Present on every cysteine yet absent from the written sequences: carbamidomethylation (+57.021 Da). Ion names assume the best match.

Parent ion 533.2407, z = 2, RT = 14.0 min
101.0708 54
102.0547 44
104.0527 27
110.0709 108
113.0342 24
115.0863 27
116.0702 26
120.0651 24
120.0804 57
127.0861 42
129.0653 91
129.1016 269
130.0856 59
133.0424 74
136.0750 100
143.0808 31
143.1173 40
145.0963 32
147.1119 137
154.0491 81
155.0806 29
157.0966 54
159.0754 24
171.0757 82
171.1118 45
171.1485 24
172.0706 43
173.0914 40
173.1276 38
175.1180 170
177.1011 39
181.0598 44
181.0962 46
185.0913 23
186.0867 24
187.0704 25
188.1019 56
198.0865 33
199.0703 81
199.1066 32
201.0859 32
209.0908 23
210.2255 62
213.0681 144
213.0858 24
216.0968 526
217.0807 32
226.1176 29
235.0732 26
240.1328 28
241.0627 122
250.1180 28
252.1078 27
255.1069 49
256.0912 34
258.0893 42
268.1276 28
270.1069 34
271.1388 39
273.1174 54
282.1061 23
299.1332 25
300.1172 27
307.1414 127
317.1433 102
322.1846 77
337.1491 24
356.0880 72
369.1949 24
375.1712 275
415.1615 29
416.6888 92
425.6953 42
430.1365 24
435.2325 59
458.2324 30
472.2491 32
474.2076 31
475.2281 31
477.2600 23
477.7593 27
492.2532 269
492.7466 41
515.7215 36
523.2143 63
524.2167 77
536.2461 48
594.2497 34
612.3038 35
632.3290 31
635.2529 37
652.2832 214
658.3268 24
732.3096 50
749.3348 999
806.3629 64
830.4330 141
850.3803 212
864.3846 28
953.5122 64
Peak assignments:
175.12 y1 +R
435.23 y3 +PY
492.25 y4 +G
652.28 y5 +C
749.33 y6 +P
375.17 y6++
850.38 y7 +T
425.70 y7++
216.10 b2 +TN
317.14 b3 +T
475.23 y4-NH3
635.25 y5-NH3
732.31 y6-NH3
416.69 y7-H2O++
474.21 y8-NH3++
198.09 b2-H2O
199.07 b2-NH3
299.13 b3-H2O
300.12 b3-NH3
188.10 a2
127.09 internal GP-CO
155.08 internal GP
171.11 internal TP-CO
181.10 internal TP-H2O
199.11 internal TP
258.09 internal PC
133.04 immonium C(cam)
136.08 immonium Y
Best match: TNTPCGPYR 99%
PTMs: only the fixed ones; Chemical formula: C44H68N14O15S; Intensity explained: 51%; Bond coverage: 6 of 8; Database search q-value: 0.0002; Termini: one end was not made by the enzyme; Residues whose order the peaks leave open: T1-N2, P7-Y8

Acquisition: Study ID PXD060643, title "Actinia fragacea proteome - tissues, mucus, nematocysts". Material from Actinia fragacea was analysed. Proteins were cut into peptides with trypsin. Acquisition: HCD on Q Exactive HF.